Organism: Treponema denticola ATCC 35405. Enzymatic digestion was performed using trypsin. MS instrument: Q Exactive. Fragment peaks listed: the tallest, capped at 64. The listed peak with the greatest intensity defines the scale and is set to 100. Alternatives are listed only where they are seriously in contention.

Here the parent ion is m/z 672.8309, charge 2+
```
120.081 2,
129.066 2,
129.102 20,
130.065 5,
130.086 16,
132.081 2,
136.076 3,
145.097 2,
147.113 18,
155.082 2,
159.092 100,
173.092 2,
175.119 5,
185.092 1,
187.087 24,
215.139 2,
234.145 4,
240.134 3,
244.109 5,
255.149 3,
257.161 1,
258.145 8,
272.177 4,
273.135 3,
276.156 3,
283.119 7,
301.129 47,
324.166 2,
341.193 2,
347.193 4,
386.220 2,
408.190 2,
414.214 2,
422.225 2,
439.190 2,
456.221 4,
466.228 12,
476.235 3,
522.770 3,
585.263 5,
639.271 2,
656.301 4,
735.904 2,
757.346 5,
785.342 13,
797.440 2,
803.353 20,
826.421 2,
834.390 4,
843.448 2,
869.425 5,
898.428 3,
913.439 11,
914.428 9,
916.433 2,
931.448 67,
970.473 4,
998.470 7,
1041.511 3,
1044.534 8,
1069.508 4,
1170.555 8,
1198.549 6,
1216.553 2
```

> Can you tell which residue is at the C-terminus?
It is lysine (K).

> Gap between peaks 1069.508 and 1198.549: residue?
Measured gap 129.041 versus residue mass 129.043: a match to glutamate (E).

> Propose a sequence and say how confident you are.
GGWLPSRDEAEK
Probability correct: 99%

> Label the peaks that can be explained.
129.102 -> y(1)-H2O; 130.086 -> y(1)-NH3; 147.113 -> y(1); 159.092 -> immonium W; 185.092 -> int. PS; 244.109 -> int. GW; 258.145 -> y(2)-H2O; 273.135 -> a(3); 276.156 -> y(2); 283.119 -> b(3)-H2O; 301.129 -> b(3); 341.193 -> int. PSR; 347.193 -> y(3); 386.220 -> a(4); 414.214 -> b(4); 456.221 -> int. PSRD; 466.228 -> y(8)(2+); 476.235 -> y(4); 522.770 -> y(9)(2+); 585.263 -> int. PSRDE; 656.301 -> int. PSRDEA; 834.390 -> y(7); 869.425 -> b(8); 913.439 -> y(8)-H2O; 914.428 -> y(8)-NH3; 931.448 -> y(8); 970.473 -> a(9); 998.470 -> b(9); 1041.511 -> a(10); 1044.534 -> y(9); 1069.508 -> b(10); 1170.555 -> a(11); 1198.549 -> b(11)